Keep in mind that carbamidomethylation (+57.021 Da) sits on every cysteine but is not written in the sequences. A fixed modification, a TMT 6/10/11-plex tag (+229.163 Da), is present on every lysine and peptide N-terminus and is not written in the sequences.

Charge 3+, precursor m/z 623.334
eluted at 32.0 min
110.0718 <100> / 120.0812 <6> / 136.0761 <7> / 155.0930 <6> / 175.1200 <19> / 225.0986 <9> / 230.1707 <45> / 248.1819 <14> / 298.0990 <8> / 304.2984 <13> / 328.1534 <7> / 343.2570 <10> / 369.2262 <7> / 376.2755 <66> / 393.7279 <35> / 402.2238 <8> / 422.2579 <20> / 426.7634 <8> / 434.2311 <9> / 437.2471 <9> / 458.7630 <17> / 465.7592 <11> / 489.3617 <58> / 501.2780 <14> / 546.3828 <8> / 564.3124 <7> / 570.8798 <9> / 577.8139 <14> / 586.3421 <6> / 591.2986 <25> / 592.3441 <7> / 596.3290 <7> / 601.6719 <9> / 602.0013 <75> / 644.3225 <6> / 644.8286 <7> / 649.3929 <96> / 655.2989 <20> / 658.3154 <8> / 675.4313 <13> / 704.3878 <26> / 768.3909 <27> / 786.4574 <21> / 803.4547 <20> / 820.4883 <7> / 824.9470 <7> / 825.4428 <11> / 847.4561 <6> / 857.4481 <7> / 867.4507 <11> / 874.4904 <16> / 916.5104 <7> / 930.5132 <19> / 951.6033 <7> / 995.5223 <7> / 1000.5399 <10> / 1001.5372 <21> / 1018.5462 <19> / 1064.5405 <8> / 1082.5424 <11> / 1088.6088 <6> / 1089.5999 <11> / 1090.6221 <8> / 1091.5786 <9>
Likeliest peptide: M[+15.9949]YDLVAGSHCLK
Conf.: almost certain
PTMs: oxidation on M1; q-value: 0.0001; Precursor neutral mass: 1866.980 Da
Marked peaks: y1 (376.2755), y2 (489.3617), y3 (649.3929), y4 (786.4574), y4++ (393.7279), y5++ (437.2471), y6 (930.5132), y6++ (465.7592), y7 (1001.5372), y7++ (501.2780), b3 (655.2989), b4 (768.3909), b5 (867.4507), b7 (995.5223), b8 (1082.5424), b3-CH4SO (591.2986), b4-CH4SO (704.3878), b5-CH4SO (803.4547), b6-CH4SO (874.4904), b8-CH4SO (1018.5462), b8-H2O (1064.5405), parent-CH4SO+++ (602.0013), internal-SH (225.0986), internal-HC (298.0990), imm(H) (110.0718), imm(Y) (136.0761), cleaved tag (230.1707)

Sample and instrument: In terms of species, the sample is from Rattus norvegicus. The sample: material: adenohypophysis; multiplexed conditions: negative control and GnRH (gonadorelin) treated. Digested with trypsin. Precursors were fragmented using HCD; instrument: Q Exactive HF.